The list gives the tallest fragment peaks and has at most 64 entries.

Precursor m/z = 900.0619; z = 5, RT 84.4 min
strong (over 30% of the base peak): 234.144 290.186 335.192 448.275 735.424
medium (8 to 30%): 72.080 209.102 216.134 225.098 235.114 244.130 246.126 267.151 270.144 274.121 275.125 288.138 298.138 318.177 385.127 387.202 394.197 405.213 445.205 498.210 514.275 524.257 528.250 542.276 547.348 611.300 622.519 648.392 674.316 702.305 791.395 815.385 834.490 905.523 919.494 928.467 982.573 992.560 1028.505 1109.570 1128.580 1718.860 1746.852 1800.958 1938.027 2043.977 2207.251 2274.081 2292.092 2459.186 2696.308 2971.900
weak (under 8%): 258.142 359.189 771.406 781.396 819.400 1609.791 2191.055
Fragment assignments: {"234.144": "y2 +SK", "335.192": "y3 +T", "448.275": "y4 +L", "547.348": "y5 +V", "648.392": "y6 +T", "735.424": "y7 +S", "834.490": "y8 +V", "905.523": "y9 +A", "992.560": "y10 +S", "1800.958": "y17", "1938.027": "y18 +H", "318.177": "b2 +(+57.02)-FL", "405.213": "b3 +S", "542.276": "b4 +H", "702.305": "b5 +C(+57.02)", "815.385": "b6 +L", "928.467": "b7 +L", "514.275": "b8(2+) +V", "1128.580": "b9 +T", "1609.791": "b13", "1746.852": "b14 +H", "2043.977": "b17 +PAE", "2191.055": "b18 +F", "2292.092": "b19 +T", "2696.308": "b23", "216.134": "y2-H2O", "387.202": "b3-H2O", "524.257": "b4-H2O", "2274.081": "b19-H2O", "290.186": "a2", "1718.860": "a14", "209.102": "internal HA", "225.098": "internal SH", "244.130": "internal DK", "246.126": "internal C(+57.02)L-CO", "258.142": "internal SAV", "270.144": "internal TPA", "274.121": "internal C(+57.02)L", "275.125": "internal HH", "298.138": "internal PAE", "359.189": "internal AVST", "385.127": "internal SHC(+57.02)", "445.205": "internal PAEF", "498.210": "internal LSHC(+57.02)", "72.080": "Imm-V"}
Best hit: (+57.02)-FLSHC(+57.02)LLVTLAC(+57.02)HHPAEFTPAVHASLDKFFSAVSTVLTSK
Confidence: fair, 75%
Lower-ranked matches: none close
Measured neutral mass: 4495.273 Da

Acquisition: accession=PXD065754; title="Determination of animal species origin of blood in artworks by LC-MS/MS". Sample details: extract: tryptic peptide digest. Proteolysis was carried out with trypsin. Instrument used: timsTOF HT.